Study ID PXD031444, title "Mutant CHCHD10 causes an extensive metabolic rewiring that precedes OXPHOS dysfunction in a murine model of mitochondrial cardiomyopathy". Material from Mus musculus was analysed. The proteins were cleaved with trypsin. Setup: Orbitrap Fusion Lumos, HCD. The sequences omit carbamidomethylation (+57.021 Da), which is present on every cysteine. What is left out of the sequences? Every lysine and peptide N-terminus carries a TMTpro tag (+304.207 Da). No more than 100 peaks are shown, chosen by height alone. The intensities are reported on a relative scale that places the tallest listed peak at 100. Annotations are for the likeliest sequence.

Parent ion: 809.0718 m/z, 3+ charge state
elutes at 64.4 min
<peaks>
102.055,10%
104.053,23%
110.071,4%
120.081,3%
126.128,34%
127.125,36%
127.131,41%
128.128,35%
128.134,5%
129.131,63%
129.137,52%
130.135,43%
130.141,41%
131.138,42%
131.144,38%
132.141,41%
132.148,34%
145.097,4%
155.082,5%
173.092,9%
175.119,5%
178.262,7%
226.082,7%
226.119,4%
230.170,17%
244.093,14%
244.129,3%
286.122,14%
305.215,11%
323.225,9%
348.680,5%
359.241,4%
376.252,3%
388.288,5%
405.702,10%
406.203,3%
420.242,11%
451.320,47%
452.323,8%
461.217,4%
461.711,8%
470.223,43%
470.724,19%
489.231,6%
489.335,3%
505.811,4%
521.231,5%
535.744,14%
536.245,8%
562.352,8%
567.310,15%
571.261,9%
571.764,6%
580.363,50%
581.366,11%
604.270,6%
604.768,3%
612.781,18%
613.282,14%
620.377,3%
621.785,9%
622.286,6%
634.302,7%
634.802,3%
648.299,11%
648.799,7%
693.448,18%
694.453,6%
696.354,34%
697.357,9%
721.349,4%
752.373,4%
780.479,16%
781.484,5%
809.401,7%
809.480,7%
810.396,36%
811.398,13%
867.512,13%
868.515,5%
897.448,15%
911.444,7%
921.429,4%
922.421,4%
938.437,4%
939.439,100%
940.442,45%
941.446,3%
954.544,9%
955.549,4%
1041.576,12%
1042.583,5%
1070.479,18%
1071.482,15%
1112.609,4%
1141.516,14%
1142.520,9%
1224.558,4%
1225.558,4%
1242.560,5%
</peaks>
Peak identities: imm E at 102.055 | imm M at 104.053 | imm F at 120.081 | reporter at 126.128 | reporter at 127.125 | reporter at 127.131 | reporter at 128.128 | reporter at 128.134 | reporter at 129.131 | reporter at 129.137 | reporter at 130.135 | reporter at 130.141 | reporter at 131.138 | reporter at 131.144 | reporter at 132.141 | reporter at 132.148 | internal AT-CO at 145.097 | internal AT-H2O at 155.082 | internal AT at 173.092 | internal EN-H2O at 226.082 | internal ATA-H2O at 226.119 | internal EN at 244.093 | internal ATA at 244.129 | intact tag at 305.215 | b1 at 420.242 | y1 at 451.320 | y1 isotope at 452.323 | y2-H2O at 562.352 | b2 at 567.310 | y2 at 580.363 | y2 isotope at 581.366 | y3 at 693.448 | y3 isotope at 694.453 | b3 at 696.354 | b3 isotope at 697.357 | y4 at 780.479 | y4 isotope at 781.484 | y5 at 867.512 | y5 isotope at 868.515 | a5 at 911.444 | b5-H2O at 921.429 | b5 at 939.439 | b5 isotope at 940.442 | b5 2nd isotope at 941.446 | y6 at 954.544 | y6 isotope at 955.549 | y7 at 1041.576 | y7 isotope at 1042.583 | b6 at 1070.479 | b6 isotope at 1071.482 | y8 at 1112.609 | b7 at 1141.516 | b7 isotope at 1142.520 | b8-H2O at 1224.558 | b8-H2O isotope at 1225.558 | b8 at 1242.560
Candidate: DFENEMATAASSSSLEK
Est. probability: 99%
PTMs: only the fixed ones
Theoretical neutral mass: 2424.1976 Da
Error: -1.6 ppm
Matched intensity: 74%
Backbone bonds with an ion: 15 of 16
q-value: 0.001
Cleavage: one end was not made by the enzyme